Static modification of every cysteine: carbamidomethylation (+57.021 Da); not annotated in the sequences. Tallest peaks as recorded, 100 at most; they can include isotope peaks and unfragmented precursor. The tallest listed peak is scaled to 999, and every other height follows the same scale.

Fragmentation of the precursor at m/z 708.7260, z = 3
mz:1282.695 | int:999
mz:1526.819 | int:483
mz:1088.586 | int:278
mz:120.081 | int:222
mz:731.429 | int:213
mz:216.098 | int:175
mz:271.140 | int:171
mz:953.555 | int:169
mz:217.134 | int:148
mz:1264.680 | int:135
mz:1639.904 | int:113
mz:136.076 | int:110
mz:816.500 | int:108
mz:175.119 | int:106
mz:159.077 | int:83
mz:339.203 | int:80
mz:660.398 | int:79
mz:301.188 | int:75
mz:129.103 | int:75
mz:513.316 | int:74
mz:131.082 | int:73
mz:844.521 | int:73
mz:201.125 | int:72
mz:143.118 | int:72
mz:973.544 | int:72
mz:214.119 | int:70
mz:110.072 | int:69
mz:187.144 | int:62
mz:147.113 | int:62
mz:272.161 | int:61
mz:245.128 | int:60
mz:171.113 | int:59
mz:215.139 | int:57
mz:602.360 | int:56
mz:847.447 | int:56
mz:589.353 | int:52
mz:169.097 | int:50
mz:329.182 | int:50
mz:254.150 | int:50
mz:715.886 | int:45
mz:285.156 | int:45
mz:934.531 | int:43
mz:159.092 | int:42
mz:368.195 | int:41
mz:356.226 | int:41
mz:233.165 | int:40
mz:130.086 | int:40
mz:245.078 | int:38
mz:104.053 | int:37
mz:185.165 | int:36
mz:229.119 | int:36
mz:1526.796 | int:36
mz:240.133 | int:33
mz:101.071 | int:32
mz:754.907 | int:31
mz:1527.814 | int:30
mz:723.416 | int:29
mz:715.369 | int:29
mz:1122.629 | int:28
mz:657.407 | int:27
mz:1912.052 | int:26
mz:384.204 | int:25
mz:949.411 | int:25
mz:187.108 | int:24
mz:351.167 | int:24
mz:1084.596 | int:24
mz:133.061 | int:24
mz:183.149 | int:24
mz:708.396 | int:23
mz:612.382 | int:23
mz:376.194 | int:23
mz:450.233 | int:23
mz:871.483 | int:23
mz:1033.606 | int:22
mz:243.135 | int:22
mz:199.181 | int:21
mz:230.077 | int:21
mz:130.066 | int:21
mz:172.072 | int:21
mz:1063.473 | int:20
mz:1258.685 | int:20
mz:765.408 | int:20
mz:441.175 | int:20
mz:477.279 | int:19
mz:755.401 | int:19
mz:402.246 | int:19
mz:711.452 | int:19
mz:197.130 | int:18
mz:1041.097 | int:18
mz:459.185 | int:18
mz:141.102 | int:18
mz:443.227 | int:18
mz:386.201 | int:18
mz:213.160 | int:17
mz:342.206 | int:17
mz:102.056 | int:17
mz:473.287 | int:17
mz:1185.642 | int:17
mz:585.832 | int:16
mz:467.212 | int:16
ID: VNGLTLPFPTMHTILLSNR - firm
Calculated monoisotopic mass: 2123.1561 Da
Error: +0.0 ppm
Matched intensity: 55%
Measured neutral mass: 2123.156 Da
Order not fixed by the main ion series: V1-N2, L4-T5, P7-F8, T13-I14, S17-N18
Annotated peaks: y11 (1282.695), y13 (1526.819), immonium F (120.081), b3 (271.140), y8 (953.555), int(PF-CO) (217.134), y11-H2O (1264.680), y14 (1639.904), y7 (816.500), y1 (175.119), int(LS) (201.125), int(GL-CO) (143.118), b2 (214.119), immonium H (110.072), int(LT-CO) (187.144), int(GLT) (272.161), int(PF) (245.128), int(GL) (171.113), int(LT) (215.139), y5 (602.360), int(GLT-H2O) (254.150), int(NGL) (285.156), immonium M (104.053), y13-H2O^2 (754.907), y13+i (1527.814), y9 (1084.596), y3 (376.194), int(NG) (172.072), y8^2 (477.279), int(LT-H2O) (197.130), int(PFPT) (443.227), y10 (1185.642), int(PTMH) (467.212)

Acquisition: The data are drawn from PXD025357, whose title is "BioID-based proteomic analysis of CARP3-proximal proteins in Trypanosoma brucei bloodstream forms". The sample comes from Trypanosoma brucei. Recorded for this sample: material: cells; time: bloodstream form. The protein sample was treated with trypsin for digestion. Measured on Q Exactive. Fragment peaks have been charge-reduced to 1+ wherever their charge could be determined.